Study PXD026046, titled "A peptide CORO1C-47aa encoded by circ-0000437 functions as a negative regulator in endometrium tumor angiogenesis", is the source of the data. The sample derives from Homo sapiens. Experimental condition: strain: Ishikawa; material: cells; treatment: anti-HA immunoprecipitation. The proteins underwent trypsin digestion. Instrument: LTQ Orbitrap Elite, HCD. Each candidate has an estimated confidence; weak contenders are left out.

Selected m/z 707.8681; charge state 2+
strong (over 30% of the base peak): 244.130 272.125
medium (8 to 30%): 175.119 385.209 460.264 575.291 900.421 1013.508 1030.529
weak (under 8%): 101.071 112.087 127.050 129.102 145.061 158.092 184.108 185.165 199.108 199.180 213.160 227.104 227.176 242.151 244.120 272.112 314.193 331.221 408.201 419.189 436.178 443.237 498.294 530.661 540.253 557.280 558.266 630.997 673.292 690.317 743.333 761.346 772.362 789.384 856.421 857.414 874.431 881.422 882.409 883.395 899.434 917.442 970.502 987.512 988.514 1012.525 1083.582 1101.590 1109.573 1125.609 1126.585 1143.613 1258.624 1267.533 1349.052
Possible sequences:
* [Carbamidomethyl]-DVLLQVDDERR, probability 70%
Explained peaks: imm Q at 101.071, imm R-NH3 at 112.087, a1 at 145.061, y1-NH3 at 158.092, y1 at 175.119, internal VL-CO at 185.165, internal LL-CO at 199.180, internal VL at 213.160, internal LL at 227.176, internal LQ at 242.151, a2 at 244.130, b2 at 272.125, y2-NH3 at 314.193, y2 at 331.221, b3 at 385.209, y3-NH3 at 443.237, y3 at 460.264, b4 at 498.294, y4-H2O at 557.280, y4-NH3 at 558.266, y4 at 575.291, y5-NH3 at 673.292, y5 at 690.317, y6-NH3 at 772.362, y6 at 789.384, y7-H2O at 899.434, y7-NH3 at 900.421, y7 at 917.442, y8-H2O at 1012.525, y8-NH3 at 1013.508, y8 at 1030.529, y9-H2O at 1125.609, y9-NH3 at 1126.585, y9 at 1143.613